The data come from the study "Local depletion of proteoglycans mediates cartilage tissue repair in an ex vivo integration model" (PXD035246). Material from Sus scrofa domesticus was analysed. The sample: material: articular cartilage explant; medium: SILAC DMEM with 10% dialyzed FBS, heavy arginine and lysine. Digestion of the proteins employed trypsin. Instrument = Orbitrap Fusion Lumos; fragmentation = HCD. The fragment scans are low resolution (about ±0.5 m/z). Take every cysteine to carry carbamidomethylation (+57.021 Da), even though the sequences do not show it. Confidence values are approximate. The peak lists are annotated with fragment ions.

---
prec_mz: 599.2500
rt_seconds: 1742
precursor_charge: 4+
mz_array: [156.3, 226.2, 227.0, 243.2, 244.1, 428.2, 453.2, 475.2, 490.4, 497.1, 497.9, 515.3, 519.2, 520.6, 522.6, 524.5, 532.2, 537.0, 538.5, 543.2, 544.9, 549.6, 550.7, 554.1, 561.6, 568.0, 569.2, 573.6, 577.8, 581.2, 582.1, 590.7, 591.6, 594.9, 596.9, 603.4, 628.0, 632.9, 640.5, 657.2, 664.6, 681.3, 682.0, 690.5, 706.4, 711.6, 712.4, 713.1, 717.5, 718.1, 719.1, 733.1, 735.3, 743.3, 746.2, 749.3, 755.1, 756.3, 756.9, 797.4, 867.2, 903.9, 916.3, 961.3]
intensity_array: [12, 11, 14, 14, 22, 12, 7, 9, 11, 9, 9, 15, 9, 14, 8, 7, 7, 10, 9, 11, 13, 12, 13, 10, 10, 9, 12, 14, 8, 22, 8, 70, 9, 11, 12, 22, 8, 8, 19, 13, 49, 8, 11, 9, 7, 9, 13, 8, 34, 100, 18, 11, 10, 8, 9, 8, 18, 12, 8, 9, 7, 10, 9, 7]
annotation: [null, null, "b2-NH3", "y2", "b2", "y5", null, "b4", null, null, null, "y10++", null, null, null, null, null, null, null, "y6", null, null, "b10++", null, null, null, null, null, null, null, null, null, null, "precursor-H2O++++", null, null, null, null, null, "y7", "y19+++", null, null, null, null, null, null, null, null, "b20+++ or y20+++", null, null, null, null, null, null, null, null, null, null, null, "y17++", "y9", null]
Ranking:
  DQCALGTHGCQHICVNDGAGSH (confidence 99%)
PTMs: only the fixed ones
Molecular formula: C93H144N34O35S3
Monoisotopic mass: 2392.9695 Da
Precursor error: +0.6 ppm
Explained intensity: 33%
Cleavage: one end was not made by the enzyme